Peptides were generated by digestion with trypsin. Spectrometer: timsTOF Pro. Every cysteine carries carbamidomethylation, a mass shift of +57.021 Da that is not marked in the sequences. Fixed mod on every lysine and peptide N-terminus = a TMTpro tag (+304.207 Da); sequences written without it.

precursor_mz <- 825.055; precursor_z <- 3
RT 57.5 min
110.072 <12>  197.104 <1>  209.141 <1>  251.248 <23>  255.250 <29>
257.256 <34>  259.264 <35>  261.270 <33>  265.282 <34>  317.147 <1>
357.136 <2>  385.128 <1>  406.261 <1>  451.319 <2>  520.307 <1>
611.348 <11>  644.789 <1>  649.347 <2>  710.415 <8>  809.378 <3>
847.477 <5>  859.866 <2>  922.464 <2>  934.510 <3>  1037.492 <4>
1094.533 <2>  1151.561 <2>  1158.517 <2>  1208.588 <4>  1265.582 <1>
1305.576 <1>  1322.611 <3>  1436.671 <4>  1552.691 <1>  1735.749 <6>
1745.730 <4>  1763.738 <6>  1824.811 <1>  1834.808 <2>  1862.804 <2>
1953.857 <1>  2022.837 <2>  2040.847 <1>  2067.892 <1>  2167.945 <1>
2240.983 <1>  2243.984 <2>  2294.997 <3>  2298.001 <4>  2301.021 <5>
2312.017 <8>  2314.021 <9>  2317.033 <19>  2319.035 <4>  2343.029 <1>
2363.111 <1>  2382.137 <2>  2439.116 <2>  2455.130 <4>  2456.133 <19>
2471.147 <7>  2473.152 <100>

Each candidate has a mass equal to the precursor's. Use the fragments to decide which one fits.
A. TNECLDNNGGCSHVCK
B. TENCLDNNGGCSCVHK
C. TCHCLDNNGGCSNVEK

Pick A, TNECLDNNGGCSHVCK. Matched b and y ions per candidate: 23 for A, 17 for B and 4 for C.

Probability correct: 99%
Peak identities: 451.319 y1+ +K, 611.348 y2+ +C, 710.415 y3+ +V, 847.477 y4+ +H, 934.510 y5+ +S, 1094.533 y6+ +C, 1151.561 y7+ +G, 1208.588 y8+ +G, 1436.671 y10+ +NN, 1824.811 y13+ +CLD, 1953.857 y14+ +E, 2067.892 y15+ +N, 406.261 b1+ +T, 520.307 b2+ +N, 649.347 b3+ +E, 809.378 b4+ +C, 922.464 b5+ +L, 1037.492 b6+ +D, 1265.582 b8+ +NN, 1322.611 b9+ +G, 1763.738 b13+, 1862.804 b14+ +V, 2022.837 b15+ +C, 1305.576 b9-NH3+, 1745.730 b13-H2O+, 1735.749 a13+, 1834.808 a14+, 2473.152 p+, 110.072 Imm-H